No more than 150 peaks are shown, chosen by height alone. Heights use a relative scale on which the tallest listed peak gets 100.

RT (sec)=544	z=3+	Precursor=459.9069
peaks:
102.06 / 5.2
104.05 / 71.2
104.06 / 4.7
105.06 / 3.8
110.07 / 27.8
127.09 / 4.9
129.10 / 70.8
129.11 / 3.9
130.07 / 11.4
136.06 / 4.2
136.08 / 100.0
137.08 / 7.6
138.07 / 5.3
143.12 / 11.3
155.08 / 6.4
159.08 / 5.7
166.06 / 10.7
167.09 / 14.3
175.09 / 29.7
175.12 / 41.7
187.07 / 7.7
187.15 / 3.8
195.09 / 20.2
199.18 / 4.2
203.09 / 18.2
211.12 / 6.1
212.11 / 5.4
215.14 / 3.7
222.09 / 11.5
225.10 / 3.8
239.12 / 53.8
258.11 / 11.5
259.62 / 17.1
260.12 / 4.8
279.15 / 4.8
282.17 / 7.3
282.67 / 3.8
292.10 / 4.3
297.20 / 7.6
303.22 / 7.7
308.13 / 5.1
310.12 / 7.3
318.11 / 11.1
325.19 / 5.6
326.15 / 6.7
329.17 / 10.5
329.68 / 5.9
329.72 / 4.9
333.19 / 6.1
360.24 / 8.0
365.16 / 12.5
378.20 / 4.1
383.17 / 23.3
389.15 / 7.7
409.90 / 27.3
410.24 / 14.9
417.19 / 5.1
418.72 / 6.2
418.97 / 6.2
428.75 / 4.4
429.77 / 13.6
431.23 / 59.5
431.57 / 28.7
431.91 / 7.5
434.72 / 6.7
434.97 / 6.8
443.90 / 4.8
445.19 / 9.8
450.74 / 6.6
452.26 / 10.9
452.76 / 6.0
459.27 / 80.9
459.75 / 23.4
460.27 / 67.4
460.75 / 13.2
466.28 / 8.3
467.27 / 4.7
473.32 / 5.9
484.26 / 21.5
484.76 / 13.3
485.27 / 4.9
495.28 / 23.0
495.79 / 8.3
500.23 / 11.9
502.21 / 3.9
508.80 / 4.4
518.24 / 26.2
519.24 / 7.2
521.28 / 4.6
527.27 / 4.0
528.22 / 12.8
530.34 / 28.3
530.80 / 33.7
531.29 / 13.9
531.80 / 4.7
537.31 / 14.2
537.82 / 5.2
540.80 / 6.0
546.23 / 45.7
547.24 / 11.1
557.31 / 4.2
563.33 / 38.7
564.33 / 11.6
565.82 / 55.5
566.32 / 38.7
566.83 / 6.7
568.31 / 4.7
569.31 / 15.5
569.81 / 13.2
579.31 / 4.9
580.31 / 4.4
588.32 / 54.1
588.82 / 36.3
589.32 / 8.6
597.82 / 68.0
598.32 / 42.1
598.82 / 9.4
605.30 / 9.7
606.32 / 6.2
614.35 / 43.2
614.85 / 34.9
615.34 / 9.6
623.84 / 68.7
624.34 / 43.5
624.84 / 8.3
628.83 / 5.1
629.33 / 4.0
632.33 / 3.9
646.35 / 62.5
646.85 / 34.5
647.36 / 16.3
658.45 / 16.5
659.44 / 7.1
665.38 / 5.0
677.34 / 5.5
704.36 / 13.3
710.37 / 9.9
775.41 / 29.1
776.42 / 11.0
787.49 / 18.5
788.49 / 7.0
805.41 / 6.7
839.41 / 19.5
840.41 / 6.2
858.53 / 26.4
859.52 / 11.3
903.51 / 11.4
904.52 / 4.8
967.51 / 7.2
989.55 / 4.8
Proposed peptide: MADAMAEKGLGKR, near certain
Modified residues: none
Chemical formula: C56H100N18O18S2
Bonds covered: 12 of 12
Order not shown by the fragments: none
Annotated peaks:
E immonium	102.06
M immonium	104.05
M immonium isotope	105.06
R immonium	129.11
a2	175.09
y1	175.12
b2	203.09
int(ADA)	258.11
y2	303.22
b3	318.11
y6^2+	329.72
y3	360.24
b4	389.15
y8^2+	429.77
y4	473.32
y9^2+	495.28
y9^2+ isotope	495.79
y5	530.34
y10^2+	530.80
y11-H2O^2+	579.31
y11^2+	588.32
y11^2+ isotope	588.82
y11^2+ 2nd isotope	589.32
y12^2+	623.84
y12^2+ isotope	624.34
y12^2+ 2nd isotope	624.84
y6	658.45
y7	787.49
y7 isotope	788.49
y8	858.53
y8 isotope	859.52
y9	989.55
Probably mixed in: THSGYPGGLKEM[Oxidation]PYKR, charge 4, m/z 459.98; its peaks: b2 239.12, b3 326.15, b4 383.17, y3 466.28, b5 546.23, y4 563.33, y5 710.37, y6 839.41, y7 967.51

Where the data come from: Organism of origin: Acididesulfobacillus acetoxydans. Recorded for this sample: strain: DSM 29876; material: cells; medium: anoxic basal medium with glycerol and yeast extract; time: mid-exponential phase; treatment: nitrate as electron acceptor (20 mM nitrate). The proteins underwent trypsin digestion. Instrument: Orbitrap Exploris 480; fragmentation: HCD.